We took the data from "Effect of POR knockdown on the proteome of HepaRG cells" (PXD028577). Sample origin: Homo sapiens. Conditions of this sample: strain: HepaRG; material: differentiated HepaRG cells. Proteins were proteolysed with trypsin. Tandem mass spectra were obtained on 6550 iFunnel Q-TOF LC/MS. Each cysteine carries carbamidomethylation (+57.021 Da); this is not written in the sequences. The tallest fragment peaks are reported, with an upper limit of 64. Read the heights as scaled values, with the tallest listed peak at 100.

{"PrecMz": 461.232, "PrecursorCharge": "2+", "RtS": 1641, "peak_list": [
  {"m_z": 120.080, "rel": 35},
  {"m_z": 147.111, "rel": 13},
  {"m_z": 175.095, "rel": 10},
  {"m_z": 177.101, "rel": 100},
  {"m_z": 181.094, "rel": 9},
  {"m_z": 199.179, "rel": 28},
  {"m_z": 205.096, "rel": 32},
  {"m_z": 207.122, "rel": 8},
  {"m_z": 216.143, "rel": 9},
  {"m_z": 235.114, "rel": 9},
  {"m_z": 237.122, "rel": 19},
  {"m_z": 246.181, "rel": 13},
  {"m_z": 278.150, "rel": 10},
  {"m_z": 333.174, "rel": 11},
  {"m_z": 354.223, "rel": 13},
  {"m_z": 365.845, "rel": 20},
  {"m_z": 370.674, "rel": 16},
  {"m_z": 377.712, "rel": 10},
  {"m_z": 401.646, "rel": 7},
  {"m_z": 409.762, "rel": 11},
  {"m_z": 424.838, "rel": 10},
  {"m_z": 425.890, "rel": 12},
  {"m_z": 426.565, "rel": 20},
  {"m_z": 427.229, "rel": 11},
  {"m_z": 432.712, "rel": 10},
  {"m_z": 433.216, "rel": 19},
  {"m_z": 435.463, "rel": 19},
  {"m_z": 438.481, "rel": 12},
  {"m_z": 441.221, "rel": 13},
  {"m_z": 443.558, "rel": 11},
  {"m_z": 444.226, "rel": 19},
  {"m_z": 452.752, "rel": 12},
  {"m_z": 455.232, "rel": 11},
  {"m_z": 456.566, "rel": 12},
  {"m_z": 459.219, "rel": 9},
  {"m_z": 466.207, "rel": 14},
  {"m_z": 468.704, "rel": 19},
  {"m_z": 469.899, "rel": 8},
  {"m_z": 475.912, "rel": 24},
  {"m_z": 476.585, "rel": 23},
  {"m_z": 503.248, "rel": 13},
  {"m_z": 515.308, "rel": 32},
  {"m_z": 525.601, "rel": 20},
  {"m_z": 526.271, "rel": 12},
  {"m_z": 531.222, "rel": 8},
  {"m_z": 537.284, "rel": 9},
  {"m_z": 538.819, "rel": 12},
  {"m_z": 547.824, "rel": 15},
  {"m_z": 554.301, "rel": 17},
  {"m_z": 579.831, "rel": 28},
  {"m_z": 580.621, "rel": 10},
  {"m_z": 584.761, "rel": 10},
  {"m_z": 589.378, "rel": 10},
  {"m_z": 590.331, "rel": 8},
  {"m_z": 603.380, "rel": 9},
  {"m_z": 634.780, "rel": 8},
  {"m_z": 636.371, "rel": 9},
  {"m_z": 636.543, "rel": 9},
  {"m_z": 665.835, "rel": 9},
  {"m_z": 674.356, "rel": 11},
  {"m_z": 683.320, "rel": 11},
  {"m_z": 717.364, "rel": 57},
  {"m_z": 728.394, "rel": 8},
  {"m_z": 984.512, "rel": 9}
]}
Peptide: GFYYIMK
Probability correct: 0.99
Chemical formula: C46H64N8O10S; Theoretical neutral mass: 920.4466 Da; Matched intensity: 29%; Bond coverage: 6 of 6; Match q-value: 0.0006; Protein match: Long-chain specific acyl-CoA dehydrogenase, mitochondrial (ACADL, P28330); Species: Homo sapiens
Peak assignments: 177.101 is a2 | 717.364 is y5 | 120.080 is imm(F) | 205.096 is b2 | 554.301 is y4 | 147.111 is y1 | 432.712 is y6++ | 278.150 is y2 | 537.284 is y4-NH3 | 531.222 is b4